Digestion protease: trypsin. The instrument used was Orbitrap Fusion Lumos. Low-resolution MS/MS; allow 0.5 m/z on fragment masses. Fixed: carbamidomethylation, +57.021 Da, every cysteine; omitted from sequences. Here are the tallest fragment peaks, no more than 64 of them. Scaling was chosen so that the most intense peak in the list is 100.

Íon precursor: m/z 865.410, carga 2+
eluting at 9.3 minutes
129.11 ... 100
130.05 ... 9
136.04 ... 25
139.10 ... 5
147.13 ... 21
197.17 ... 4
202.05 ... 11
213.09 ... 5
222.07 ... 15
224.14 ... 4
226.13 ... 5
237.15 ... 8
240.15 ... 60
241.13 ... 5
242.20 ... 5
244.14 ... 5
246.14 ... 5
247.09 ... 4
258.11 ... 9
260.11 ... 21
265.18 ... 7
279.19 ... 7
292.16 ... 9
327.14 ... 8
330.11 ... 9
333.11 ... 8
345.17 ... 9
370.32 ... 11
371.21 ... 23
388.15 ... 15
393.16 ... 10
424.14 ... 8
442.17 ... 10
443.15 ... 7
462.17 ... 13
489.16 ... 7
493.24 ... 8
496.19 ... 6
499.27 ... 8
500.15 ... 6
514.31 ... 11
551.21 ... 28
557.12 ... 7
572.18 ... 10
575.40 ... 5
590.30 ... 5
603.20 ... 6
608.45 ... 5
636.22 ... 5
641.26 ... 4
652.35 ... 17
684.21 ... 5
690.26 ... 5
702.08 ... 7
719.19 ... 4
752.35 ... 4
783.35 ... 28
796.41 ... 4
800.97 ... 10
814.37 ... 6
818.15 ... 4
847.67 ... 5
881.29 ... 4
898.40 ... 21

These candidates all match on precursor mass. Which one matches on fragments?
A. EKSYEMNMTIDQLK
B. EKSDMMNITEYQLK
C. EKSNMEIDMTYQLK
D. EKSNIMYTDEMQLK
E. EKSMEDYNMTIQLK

C

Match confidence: near certain
Peak assignments: y1 (147.13) | y2 (260.11) | y3 (388.15) | y4 (551.21) | y5 (652.35) | y6 (783.35) | y7 (898.40) | y10^2 (636.22) | y13^2 (800.97) | b2 (258.11) | b3 (345.17) | b5 (590.30) | b6 (719.19) | y1-H2O (129.11) | y2-H2O (242.20) | y3-NH3 (371.21) | y7-NH3 (881.29) | b2-H2O (240.15) | b3-H2O (327.14) | b4-NH3 (442.17) | b5-H2O (572.18) | b7-H2O (814.37) | immonium Y (136.04)